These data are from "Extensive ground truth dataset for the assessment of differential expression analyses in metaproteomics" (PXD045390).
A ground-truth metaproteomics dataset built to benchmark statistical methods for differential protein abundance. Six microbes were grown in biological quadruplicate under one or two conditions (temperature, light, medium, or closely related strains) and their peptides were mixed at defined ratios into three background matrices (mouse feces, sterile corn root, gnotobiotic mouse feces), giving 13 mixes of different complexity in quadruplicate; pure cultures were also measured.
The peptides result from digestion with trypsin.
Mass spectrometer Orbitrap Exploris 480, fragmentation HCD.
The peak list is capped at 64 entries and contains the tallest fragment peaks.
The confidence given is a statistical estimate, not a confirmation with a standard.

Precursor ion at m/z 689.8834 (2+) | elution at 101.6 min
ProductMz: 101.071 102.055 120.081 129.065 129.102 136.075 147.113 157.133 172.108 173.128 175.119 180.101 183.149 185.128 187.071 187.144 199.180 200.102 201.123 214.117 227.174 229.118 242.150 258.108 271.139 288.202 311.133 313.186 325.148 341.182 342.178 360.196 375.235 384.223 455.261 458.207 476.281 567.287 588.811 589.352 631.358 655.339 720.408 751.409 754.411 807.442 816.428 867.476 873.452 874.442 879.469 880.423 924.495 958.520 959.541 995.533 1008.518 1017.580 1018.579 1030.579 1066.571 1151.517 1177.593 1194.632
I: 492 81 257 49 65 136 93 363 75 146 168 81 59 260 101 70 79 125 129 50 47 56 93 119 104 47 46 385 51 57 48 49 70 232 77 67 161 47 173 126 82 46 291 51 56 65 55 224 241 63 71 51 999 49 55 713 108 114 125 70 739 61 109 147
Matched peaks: y1 175.119 | y2 288.202 | y3 375.235 | y4 476.281 | y6 720.408 | y7 867.476 | y8 924.495 | y9 995.533 | y10 1066.571 | y11 1194.632 | b2 185.128 | b3 313.186 | b4 384.223 | b5 455.261 | y11-NH3 1177.593 | y11-H2O++ 588.811 | a2 157.133 | AG internal 129.065 | QA-CO internal 172.108 | SI-CO internal 173.128 | QA internal 200.102 | SI internal 201.123 | LQ internal 242.150 | QAA internal 271.139 | Imm-Q 101.071 | Imm-F 120.081
Interpretation: ALQAAGFMITSIR
Assignment confidence: 0.90
Mods: none; Calculated monoisotopic mass: 1377.7439 Da; Cleavages seen: 10 of 12; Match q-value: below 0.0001; Protein: Small ribosomal subunit protein uS11 (rpsK, Q1MIB8); Position in protein: 99-111; Species: Rhizobium johnstonii; Neutral mass: 1377.752 Da
Likely co-fragmented peptide: GEALEQAIAYWK/2 at m/z 689.85, with y1 147.113 | b2 187.071 | b3 258.108 | y6 751.409 | y7 879.469 | y8 1008.518